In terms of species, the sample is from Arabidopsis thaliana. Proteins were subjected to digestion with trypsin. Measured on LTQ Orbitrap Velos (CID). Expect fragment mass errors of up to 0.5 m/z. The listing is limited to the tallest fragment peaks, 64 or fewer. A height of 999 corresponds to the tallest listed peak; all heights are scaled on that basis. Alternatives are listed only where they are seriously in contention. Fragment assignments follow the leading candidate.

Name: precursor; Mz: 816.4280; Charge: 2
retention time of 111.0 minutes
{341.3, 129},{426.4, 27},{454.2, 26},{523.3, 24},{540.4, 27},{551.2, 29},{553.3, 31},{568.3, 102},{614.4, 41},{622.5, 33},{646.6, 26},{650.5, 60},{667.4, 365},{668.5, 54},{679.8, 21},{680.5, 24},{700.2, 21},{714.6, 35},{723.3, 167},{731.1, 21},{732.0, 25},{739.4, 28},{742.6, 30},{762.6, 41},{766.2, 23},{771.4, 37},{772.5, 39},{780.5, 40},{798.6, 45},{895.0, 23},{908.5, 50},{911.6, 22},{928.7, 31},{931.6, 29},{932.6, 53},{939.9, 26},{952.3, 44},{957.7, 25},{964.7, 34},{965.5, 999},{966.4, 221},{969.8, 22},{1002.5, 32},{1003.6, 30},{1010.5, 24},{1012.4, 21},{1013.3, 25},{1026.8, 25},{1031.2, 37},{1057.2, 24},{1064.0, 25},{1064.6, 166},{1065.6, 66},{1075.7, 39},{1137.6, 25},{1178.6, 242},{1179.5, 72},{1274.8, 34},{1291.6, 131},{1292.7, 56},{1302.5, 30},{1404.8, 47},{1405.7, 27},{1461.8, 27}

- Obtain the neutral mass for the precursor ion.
  The calculation (m/z − 1.00728) × 2 returns 1630.841 Da.

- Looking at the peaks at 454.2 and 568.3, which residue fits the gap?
  A gap of 114.1 fits asparagine (N), residue mass 114.0.

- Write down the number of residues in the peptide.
  14 residues long.

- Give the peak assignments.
  y5 = 553.3, y6 = 739.4, y8 = 965.5, y9 = 1064.6, y10 = 1178.6, y11 = 1291.6, y12 = 1404.8, y13 = 1461.8, b3 = 341.3, b4 = 454.2, b5 = 568.3, b6 = 667.4, b6-NH3 = 650.5, a4 = 426.4, a5 = 540.4, b6 13C = 668.5, y8 13C = 966.4, y9 13C = 1065.6, y10 13C = 1179.5, y11 13C = 1292.7, y12 13C = 1405.7

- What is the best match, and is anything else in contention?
  (cam)-IGIINVPEWYDAGK
Conf.: fairly confident